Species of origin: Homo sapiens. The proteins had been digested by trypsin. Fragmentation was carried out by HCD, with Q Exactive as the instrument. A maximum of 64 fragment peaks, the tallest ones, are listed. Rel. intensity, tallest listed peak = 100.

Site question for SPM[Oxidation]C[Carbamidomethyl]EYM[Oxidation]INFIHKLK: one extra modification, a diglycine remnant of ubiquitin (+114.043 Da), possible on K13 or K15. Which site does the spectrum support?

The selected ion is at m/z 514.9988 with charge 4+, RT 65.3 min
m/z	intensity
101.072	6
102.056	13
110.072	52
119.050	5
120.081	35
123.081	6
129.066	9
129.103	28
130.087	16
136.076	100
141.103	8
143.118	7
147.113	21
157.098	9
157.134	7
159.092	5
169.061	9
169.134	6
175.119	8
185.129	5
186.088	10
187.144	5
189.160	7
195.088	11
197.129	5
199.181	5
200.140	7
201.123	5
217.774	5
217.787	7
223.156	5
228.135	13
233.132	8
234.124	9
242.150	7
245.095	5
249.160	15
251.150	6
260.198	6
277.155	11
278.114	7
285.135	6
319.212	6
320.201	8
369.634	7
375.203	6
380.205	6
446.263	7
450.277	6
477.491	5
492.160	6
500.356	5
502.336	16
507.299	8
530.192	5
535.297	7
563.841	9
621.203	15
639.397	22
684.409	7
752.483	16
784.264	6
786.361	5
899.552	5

K13 accounts for y1 at 147.113 and y2 at 260.198, which K15 cannot do. The site is K13, and the peptide is written SPM[Oxidation]C[Carbamidomethyl]EYM[Oxidation]INFIHK[GG]LK.

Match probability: 99%
Marked peaks: y1 at 147.113, y2 at 260.198, y3 at 502.336, y4 at 639.397, y4++ at 320.201, y5 at 752.483, y6 at 899.552, y6++ at 450.277, y7++ at 507.299, y8++ at 563.841, b4 at 492.160, b5 at 621.203, b6 at 784.264, y1-H2O at 129.103, y1-NH3 at 130.087, a2 at 157.098, int(IN-CO) at 200.140, int(IH-CO) at 223.156, int(IN) at 228.135, int(PM[Oxidation]) at 245.095, int(IH) at 251.150, int(INF) at 375.203, int(HK[GG]) at 380.205, imm E at 102.056, imm H at 110.072, imm F at 120.081, imm Y at 136.076